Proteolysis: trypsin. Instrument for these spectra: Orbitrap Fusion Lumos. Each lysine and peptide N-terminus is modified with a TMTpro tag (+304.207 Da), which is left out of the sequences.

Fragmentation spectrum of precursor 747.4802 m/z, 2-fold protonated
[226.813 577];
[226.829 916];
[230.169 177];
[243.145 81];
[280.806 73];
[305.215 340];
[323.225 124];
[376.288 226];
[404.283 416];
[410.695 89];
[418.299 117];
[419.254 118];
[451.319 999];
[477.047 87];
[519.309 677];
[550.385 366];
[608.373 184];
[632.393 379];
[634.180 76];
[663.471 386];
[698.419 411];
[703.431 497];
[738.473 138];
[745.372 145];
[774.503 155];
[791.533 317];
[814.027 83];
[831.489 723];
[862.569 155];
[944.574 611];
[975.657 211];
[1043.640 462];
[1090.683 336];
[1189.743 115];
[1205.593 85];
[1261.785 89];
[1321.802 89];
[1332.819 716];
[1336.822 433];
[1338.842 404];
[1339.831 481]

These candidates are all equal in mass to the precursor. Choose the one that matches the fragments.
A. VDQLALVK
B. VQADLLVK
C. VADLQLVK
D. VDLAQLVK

Best fit: D
The counts of b and y ions that match are 10 for A, 8 for B, 10 for C and 14 for D.

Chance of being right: 0.99
Matched peaks: 451.319 y1+ | 550.385 y2+ | 663.471 y3+ | 791.533 y4+ | 862.569 y5+ | 975.657 y6+ | 1090.683 y7+ | 404.283 b1+ | 519.309 b2+ | 632.393 b3+ | 703.431 b4+ | 831.489 b5+ | 944.574 b6+ | 1043.640 b7+ | 774.503 y4-NH3+ | 376.288 a1+ | 738.473 precursor-H2O++ | 305.215 cleaved tag